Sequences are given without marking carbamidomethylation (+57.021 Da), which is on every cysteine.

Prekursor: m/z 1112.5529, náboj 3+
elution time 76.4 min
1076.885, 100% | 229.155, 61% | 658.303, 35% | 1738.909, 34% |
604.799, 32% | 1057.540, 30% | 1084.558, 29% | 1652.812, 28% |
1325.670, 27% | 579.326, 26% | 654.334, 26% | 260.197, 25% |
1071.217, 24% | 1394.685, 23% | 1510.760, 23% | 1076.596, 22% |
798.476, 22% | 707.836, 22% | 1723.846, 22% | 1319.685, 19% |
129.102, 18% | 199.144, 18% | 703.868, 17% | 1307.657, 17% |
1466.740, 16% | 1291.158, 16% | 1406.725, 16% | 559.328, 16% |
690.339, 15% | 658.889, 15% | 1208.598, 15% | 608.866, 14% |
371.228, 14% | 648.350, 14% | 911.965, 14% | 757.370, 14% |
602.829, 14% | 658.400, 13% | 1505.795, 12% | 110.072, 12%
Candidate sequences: none found
Measured neutral mass: 3334.637 Da

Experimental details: Material from Homo sapiens was analysed. Sample conditions: material: prefrontal cortex, sarkosyl-insoluble filament extract; clinical group: FTLD-TDP type C; extract: sarkosyl-insoluble, chymotrypsin digest; fraction: 3. Proteolysis was carried out with chymotrypsin. The instrument in this experiment was Q Exactive Plus; ions were fragmented by HCD.